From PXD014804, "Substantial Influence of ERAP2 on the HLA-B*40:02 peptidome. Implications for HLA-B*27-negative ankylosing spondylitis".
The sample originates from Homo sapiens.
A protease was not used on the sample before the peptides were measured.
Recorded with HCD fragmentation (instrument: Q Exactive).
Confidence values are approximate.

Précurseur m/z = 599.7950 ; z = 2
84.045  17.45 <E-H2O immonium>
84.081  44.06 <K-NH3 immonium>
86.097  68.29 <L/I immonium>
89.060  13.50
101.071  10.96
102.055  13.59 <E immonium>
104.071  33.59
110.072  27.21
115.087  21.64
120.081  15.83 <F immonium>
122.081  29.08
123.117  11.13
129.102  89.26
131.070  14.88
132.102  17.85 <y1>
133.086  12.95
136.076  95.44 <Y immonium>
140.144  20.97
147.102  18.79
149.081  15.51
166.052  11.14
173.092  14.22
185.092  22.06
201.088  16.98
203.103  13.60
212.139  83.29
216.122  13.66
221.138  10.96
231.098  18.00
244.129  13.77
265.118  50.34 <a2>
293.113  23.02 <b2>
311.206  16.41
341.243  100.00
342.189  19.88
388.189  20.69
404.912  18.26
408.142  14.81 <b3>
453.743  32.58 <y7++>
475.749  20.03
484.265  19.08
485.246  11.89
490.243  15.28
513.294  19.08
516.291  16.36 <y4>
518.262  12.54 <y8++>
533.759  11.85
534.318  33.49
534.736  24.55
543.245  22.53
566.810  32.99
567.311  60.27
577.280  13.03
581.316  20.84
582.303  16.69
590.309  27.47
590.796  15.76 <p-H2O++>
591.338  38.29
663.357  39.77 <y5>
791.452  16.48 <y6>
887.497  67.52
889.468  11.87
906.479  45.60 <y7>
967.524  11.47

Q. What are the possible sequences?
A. YEDKFRNNL
How sure: very strong, 99%

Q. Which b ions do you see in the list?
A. b2 and b3.